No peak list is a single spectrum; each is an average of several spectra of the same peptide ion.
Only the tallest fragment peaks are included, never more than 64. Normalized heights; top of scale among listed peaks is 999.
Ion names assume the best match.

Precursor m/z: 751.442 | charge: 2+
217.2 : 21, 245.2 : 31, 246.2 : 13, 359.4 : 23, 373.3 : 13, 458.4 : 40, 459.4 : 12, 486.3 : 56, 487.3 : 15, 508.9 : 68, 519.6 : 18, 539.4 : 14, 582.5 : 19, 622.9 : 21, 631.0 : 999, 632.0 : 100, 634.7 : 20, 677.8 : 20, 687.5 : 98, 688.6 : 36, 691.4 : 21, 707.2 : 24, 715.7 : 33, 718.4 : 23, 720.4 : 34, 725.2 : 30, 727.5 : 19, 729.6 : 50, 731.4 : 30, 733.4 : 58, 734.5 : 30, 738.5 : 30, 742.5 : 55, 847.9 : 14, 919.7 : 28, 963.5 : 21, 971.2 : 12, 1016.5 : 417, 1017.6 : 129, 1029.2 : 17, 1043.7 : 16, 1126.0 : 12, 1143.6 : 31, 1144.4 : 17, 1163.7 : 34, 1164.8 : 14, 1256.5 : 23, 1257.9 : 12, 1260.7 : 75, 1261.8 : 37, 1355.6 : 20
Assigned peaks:
* 631.0 = y11++
* 1016.5 = y9
* 1017.6 = y9 iso1
* 687.5 = y12++
* 1260.7 = y11
* 508.9 = y9++
* 486.3 = b5
* 742.5 = p-H2O++
* 1261.8 = y11 iso1
* 1163.7 = y10
* 1143.6 = b11
* 919.7 = y8
* 359.4 = y3
* 718.4 = y6
* 1144.4 = b11 iso1
* 487.3 = b5 iso1
* 1164.8 = y10 iso1
Sequence: AGLPFPSNFLVIVK [near certain]
Modified residues: none | Matched intensity: 71% | From protein: Maintenance of ploidy protein mob2 (mob2, O74558) | Protein positions: 163-176 | Species: Schizosaccharomyces pombe

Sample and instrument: Sample: Schizosaccharomyces pombe. Spectra were acquired by CID fragmentation. Fragment tolerance: 0.5 m/z.